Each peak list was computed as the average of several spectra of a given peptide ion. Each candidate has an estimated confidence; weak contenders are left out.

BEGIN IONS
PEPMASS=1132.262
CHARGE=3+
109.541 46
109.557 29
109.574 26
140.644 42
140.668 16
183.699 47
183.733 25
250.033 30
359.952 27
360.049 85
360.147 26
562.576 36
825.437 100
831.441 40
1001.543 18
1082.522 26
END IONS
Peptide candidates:
1) [iTRAQ8plex]-GTSFGAPC[Carbamidomethyl]LLENVLAEMVISAVPSIEMVR (toss-up, 60%)
2) something unlisted (toss-up, 40%)
Interpreted peaks:
ion	m/z
b6	825.437
y7	831.441
y9	1001.543
b8	1082.522

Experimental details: Species sampled: Arabidopsis thaliana. The data were collected using HCD fragmentation.